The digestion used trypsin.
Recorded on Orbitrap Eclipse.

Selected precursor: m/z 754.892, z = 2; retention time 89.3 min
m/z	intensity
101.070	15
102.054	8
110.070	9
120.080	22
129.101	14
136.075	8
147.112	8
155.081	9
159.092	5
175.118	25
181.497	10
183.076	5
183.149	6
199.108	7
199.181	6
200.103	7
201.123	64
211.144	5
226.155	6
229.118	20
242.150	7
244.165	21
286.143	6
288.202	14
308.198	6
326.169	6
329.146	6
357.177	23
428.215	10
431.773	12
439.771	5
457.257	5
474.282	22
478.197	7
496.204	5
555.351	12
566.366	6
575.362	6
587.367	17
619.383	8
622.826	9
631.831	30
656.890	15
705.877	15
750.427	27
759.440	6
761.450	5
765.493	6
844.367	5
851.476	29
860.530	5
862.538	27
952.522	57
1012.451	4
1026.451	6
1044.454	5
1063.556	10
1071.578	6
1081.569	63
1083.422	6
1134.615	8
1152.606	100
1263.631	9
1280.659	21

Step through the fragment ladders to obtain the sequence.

The 2+ precursor at m/z 754.892 corresponds to a neutral mass of 1507.769 Da.

The y-ion series, read from the C-terminus, with a start of 19.018 (water plus a proton):
y1 175.118: +156.100 = R
y2 288.202: +113.084 = L/I
y3 474.282: +186.080 = W
y4 587.367: +113.085 = L/I
y5 750.427: +163.060 = Y
y6 851.476: +101.049 = T
y7 952.522: +101.046 = T
y8 1081.569: +129.047 = E
y9 1152.606: +71.037 = A
y10 1280.659: +128.053 = Q
From the last y ion to the whole peptide (MH+): 228.12 = a gap that fits D + L/I, or E + V (order open)

The b ladder begins at 1.007 (a proton) and is read from the N-terminus:
b2 229.118: +228.111 = a gap that fits D + L/I, or E + V, or M + P (order open)
b3 357.177: +128.059 = Q
b4 428.215: +71.038 = A

Sequence with mass gaps: <gap 228.111>QAETTYLWLR. Any L could be I.

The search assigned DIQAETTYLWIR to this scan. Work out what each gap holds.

Gap 228.111 -> DI (228.111)
The peptide's calculated mass is 1507.767 Da.

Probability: 99%
Peaks accounted for:
* 101.070 = immonium Q
* 102.054 = immonium E
* 136.075 = immonium Y
* 159.092 = immonium W
* 175.118 = y1
* 200.103 = internal QA
* 201.123 = a2
* 229.118 = b2
* 242.150 = internal IQ
* 288.202 = y2
* 329.146 = internal QAE
* 357.177 = b3
* 428.215 = b4
* 457.257 = y3-NH3
* 474.282 = y3
* 587.367 = y4
* 631.831 = y10-H2O^2+
* 750.427 = y5
* 851.476 = y6
* 952.522 = y7
* 1063.556 = y8-H2O
* 1081.569 = y8
* 1152.606 = y9
* 1263.631 = y10-NH3
* 1280.659 = y10